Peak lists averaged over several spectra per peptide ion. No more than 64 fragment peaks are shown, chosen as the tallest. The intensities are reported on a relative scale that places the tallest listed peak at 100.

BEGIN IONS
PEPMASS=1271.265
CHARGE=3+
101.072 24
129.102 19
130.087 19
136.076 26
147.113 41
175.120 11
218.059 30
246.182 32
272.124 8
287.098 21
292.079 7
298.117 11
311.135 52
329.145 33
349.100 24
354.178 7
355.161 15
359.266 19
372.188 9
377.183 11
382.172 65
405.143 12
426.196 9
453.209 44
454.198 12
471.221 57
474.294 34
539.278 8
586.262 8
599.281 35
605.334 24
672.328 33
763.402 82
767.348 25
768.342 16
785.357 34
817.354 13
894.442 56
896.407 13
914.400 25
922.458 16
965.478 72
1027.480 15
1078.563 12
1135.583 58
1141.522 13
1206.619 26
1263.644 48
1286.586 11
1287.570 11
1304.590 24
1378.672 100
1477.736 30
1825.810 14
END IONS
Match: EAQAAQWELNYVALDGNIGC(+57.02)MVN(+0.98)GAGLAMGTMDIVK
Match probability: 0.99
Mods: carbamidomethylation on C20 and deamidation on N23 | Calculated monoisotopic mass: 3810.7725 Da | Bond coverage: 22 of 35 | Species: Escherichia coli
Peak assignments: 147.11 y1; 246.18 y2; 359.27 y3; 474.29 y4; 605.33 y5; 763.40 y7; 894.44 y8; 965.48 y9; 1078.56 y10; 1135.58 y11; 1206.62 y12; 1263.64 y13; 1378.67 y14; 1477.74 y15; 329.15 b3; 471.22 b5; 599.28 b6; 785.36 b7; 914.40 b8; 1027.48 b9; 1141.52 b10; 1304.59 b11; 129.10 y1-H2O; 130.09 y1-NH3; 311.14 b3-H2O; 382.17 b4-H2O; 453.21 b5-H2O; 454.20 b5-NH3; 767.35 b7-H2O; 1286.59 b11-H2O; 1287.57 b11-NH3; 218.06 int GC(+57.02); 272.12 int VN(+0.98)G; 287.10 int DGN; 292.08 int C(+57.02)M; 349.10 int GC(+57.02)M; 377.18 int NYV; 405.14 int GTMD; 101.07 imm(Q); 136.08 imm(Y); 768.34 b7-H2O 13C

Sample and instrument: The analysed material came from Escherichia coli. Which fragmentation method? HCD.